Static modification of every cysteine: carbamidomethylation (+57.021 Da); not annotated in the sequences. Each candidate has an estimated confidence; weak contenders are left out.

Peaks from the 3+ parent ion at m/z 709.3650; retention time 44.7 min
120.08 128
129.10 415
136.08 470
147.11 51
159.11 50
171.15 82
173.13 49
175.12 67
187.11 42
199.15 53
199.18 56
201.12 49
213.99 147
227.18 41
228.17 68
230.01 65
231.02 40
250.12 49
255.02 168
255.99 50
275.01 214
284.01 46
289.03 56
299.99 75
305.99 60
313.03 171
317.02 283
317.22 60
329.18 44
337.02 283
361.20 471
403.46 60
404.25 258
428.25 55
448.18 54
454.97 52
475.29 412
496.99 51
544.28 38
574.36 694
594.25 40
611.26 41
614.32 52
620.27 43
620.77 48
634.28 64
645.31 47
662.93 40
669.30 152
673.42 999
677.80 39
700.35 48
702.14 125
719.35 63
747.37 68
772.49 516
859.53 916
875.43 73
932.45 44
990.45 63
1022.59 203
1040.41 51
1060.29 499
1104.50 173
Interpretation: VKAEN[+0.9840]GFQDNYSVVVASGLK (98%)
Theoretical neutral mass: 2125.0691 Da | Matched intensity: 62% | Protein: Dual E2 ubiquitin-conjugating enzyme/E3 ubiquitin-protein ligase BIRC6 (BIRC6, Q9NR09) | Position in protein: 3902-3921 | Organism: Homo sapiens
Assigned peaks: 120.08 (imm(F)), 129.10 (y1-18), 136.08 (imm(Y)), 147.11 (y1), 159.11 (y3(2+)), 171.15 (int. VV-28), 187.11 (int. SV), 199.15 (int. VV), 228.17 (b2), 317.22 (y3), 329.18 (int. KAE), 404.25 (y4), 428.25 (b4), 448.18 (int. N[+0.9840]GFQ), 475.29 (y5), 574.36 (y6), 634.28 (b11(2+)), 669.30 (b12-17(2+)), 673.42 (y7), 677.80 (b12(2+)), 747.37 (b7), 772.49 (y8), 859.53 (y9), 875.43 (b8), 990.45 (b9), 1022.59 (y10), 1104.50 (b10)

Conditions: Sampled organism(s): Homo sapiens. Peptides were generated by digestion with trypsin. Which fragmentation method? HCD.